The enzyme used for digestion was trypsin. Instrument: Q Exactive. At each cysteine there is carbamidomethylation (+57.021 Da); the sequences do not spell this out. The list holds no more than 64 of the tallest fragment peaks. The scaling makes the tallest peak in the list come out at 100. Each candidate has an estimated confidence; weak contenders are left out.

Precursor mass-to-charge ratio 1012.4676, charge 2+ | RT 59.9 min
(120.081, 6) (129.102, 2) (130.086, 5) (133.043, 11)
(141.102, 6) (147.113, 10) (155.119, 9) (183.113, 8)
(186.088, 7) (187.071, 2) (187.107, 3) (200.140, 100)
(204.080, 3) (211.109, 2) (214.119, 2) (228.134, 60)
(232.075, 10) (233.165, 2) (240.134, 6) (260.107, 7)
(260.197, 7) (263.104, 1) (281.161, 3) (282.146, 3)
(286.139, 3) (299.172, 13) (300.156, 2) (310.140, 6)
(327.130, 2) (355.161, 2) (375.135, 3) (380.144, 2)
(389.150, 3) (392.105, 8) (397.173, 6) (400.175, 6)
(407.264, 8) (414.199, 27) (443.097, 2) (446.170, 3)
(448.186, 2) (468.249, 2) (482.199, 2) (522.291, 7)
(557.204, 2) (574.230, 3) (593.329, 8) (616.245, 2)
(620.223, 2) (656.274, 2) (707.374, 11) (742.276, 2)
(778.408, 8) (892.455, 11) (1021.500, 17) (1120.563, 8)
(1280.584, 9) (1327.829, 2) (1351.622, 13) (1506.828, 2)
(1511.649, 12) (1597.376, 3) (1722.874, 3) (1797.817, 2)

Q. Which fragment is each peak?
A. 120.081 immonium F | 129.102 y1-H2O | 130.086 y1-NH3 | 133.043 immonium C(cam) | 147.113 y1 | 186.088 internal NA | 187.071 internal AD | 200.140 a2 | 204.080 internal CA-CO | 211.109 b2-NH3 | 228.134 b2 | 232.075 internal CA | 260.107 internal VC | 260.197 y2 | 263.104 internal DF | 281.161 b3-H2O | 282.146 b3-NH3 | 286.139 internal ADV | 299.172 b3 | 300.156 internal IAD | 375.135 internal DVC | 389.150 internal CVE | 392.105 internal CAC | 397.173 b4-NH3 | 407.264 y3 | 414.199 b4 | 446.170 internal ADVC | 448.186 internal NADF | 522.291 y4 | 593.329 y5 | 656.274 b6-NH3 | 707.374 y6 | 778.408 y7 | 892.455 y8 | 1021.500 y9 | 1120.563 y10 | 1280.584 y11 | 1351.622 y12 | 1511.649 y13

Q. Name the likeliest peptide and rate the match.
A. NIADVCACVENANADFIK, confident

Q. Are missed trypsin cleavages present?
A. Missed cleavages: none.